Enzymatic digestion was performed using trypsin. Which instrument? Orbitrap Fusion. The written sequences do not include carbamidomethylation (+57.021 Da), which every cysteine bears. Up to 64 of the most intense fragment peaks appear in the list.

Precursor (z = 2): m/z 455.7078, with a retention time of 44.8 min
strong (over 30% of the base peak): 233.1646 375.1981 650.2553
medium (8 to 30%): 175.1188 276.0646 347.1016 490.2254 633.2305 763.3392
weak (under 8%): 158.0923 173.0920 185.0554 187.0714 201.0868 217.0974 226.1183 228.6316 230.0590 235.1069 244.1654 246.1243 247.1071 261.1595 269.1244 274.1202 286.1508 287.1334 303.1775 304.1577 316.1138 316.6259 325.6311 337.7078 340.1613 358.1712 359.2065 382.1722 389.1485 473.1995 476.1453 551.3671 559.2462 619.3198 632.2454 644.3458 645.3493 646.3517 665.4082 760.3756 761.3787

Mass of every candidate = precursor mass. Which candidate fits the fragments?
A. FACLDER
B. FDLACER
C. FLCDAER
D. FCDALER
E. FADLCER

Choice C, FLCDAER.

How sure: 0.99
Peak annotations:
175.1188: y1
304.1577: y2
375.1981: y3
490.2254: y4
650.2553: y5
325.6311: y5(2+)
763.3392: y6
382.1722: y6(2+)
261.1595: b2
158.0923: y1-NH3
286.1508: y2-H2O
287.1334: y2-NH3
358.1712: y3-NH3
473.1995: y4-NH3
632.2454: y5-H2O
633.2305: y5-NH3
316.6259: y5-H2O(2+)
233.1646: a2
173.0920: int AE-CO
187.0714: int DA
201.0868: int AE
246.1243: int LC-CO
274.1202: int LC
276.0646: int CD
316.1138: int DAE
347.1016: int CDA
389.1485: int LCD
476.1453: int CDAE